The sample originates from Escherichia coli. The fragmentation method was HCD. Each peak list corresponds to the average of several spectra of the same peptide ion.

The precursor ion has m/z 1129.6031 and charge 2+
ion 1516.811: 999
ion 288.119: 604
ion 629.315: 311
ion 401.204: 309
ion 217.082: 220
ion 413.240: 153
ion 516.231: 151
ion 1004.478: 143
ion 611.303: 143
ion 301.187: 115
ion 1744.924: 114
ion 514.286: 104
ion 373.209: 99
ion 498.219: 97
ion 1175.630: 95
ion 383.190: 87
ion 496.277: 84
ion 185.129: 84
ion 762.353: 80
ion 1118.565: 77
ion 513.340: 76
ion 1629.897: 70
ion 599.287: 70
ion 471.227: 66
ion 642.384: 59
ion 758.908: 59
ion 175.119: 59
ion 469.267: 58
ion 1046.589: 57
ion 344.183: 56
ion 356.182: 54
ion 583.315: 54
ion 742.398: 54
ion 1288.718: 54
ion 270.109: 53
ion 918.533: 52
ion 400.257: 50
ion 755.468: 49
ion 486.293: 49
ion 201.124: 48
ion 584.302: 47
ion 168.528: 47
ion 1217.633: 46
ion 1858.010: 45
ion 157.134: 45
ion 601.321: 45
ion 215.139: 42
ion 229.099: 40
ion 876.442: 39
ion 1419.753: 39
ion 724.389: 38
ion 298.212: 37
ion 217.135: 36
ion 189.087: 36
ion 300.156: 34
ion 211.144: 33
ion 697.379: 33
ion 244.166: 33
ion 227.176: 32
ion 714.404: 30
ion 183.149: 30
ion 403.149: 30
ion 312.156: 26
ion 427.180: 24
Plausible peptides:
1. SEALLDIPMLEQYLELVGPK (0.99)
Mods: none
From protein: Aerobic respiration control sensor protein ArcB (arcB, P0AEC3)
Protein positions: 661-680
Taxon: Escherichia coli
Stretches of unproven order: S1-E2, P19-K20
Assigned peaks:
y13 1516.811
b3 288.119
b6 629.315
b4 401.204
b2 217.082
internal ALLD 413.240
b6-H2O 611.303
y3 301.187
y15 1744.924
b5 514.286
a4 373.209
y10 1175.630
b4-H2O 383.190
b5-H2O 496.277
internal AL 185.129
internal PMLEQY 762.353
y5 513.340
y14 1629.897
internal PMLEQ 599.287
internal PMLE 471.227
y6 642.384
y13^2 758.908
y9 1046.589
b7 742.398
y11 1288.718
b3-H2O 270.109
y8 918.533
y4 400.257
y7 755.468
a5 486.293
y16 1858.010
internal AL-CO 157.134
a6 601.321
internal PM 229.099
y12 1419.753
b7-H2O 724.389
internal ALL 298.212
a2 189.087
internal IP 211.144
y2 244.166
internal LL 227.176
a7 714.404
internal IP-CO 183.149